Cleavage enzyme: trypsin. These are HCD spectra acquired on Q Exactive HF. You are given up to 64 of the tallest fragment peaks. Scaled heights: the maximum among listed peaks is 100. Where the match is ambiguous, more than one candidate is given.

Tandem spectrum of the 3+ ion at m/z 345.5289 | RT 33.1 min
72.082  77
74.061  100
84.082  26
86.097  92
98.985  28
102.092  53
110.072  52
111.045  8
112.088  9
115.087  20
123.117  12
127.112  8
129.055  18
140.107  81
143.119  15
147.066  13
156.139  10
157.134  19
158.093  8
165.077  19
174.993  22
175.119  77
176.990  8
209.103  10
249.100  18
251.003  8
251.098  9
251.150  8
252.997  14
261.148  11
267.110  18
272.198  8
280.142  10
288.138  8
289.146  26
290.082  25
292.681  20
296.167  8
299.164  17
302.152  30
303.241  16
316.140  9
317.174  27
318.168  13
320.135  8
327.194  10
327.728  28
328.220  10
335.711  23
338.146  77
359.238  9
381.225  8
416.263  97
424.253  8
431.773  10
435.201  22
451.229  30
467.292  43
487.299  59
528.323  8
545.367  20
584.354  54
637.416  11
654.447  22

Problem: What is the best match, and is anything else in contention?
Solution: AEHIPAGK(prop)R, probable

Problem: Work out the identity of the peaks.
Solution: immonium L/I at 86.097 | immonium H at 110.072 | immonium R-NH3 at 112.088 | y1-NH3 at 158.093 | y1 at 175.119 | y5^2 at 292.681 | b3-H2O at 320.135 | b3 at 338.146 | y2 at 359.238 | y3 at 416.263 | b4 at 451.229 | y4 at 487.299 | y5 at 584.354

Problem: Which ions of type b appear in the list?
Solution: b3 and b4.

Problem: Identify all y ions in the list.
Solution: y1, y2, y3, y4 and y5.

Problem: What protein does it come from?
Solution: PDZ and LIM domain protein 5 (PDLIM5, Q96HC4), residues 408 to 416.